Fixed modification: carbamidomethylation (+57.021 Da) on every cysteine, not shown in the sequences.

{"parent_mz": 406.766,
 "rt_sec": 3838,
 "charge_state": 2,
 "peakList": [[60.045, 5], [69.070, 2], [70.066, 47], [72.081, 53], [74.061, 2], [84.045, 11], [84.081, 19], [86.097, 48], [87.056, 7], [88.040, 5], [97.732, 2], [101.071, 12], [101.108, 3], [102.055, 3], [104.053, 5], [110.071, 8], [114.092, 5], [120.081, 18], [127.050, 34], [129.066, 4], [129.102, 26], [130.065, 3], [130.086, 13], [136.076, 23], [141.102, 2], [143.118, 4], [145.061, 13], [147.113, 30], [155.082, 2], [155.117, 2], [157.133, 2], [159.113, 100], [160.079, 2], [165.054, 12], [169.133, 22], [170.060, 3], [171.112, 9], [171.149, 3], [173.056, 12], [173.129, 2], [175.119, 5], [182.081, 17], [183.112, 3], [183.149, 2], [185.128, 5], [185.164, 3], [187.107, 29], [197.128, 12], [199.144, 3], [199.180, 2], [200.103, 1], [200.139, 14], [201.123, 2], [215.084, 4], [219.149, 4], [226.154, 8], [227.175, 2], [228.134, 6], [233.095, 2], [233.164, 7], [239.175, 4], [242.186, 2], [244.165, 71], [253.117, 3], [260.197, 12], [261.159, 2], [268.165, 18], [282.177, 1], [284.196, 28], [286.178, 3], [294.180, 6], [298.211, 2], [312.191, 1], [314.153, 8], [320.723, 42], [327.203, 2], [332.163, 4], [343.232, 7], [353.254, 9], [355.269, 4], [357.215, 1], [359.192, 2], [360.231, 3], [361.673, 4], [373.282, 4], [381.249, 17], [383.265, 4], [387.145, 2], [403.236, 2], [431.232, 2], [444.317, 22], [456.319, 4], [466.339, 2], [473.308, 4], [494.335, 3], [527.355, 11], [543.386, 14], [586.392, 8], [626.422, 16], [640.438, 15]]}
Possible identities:
  SVVALVPK, 0.99
Mods: none
Calculated monoisotopic mass: 811.5167 Da
Share of listed intensity explained: 57%
Bonds covered: 6 of 7
Source protein: Plexin-A2 (Plxna2, P70207)
Protein's organism: Mus musculus
Measured neutral mass: 811.517 Da
Explained peaks:
  60.05 a1+
  70.07 imm. P
  72.08 imm. V
  84.08 imm. K-NH3
  86.10 imm. L/I
  101.11 imm. K
  129.10 y1-H2O+
  130.09 y1-NH3+
  143.12 VA-CO internal
  147.11 y1+
  157.13 AL-CO internal
  159.11 a2+
  169.13 VP-CO internal
  171.11 VA internal
  171.15 VV-CO internal
  185.13 AL internal
  187.11 b2+
  197.13 VP internal
  199.14 VV internal
  226.15 y2-H2O+
  244.17 y2+
  268.17 b3-H2O+
  284.20 VAL internal
  286.18 b3+
  343.23 y3+
  357.22 b4+
  381.25 ALVP internal
  383.27 VVAL internal
  456.32 y4+
  527.36 y5+
  626.42 y6+
Probably mixed in: GDPVAILK, 2+, precursor 406.75. Ions: b2+ 173.06, y2+ 260.20, y3+ 373.28, y4+ 444.32, y5+ 543.39, y6+ 640.44

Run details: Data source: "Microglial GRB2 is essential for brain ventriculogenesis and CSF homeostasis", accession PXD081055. The analysed material came from Mus musculus. Sample details: material: whole brain; genotype: wild type (Grb2 fl/fl control). The protease here was trypsin. Spectra were acquired by HCD fragmentation; the instrument was Q Exactive Plus.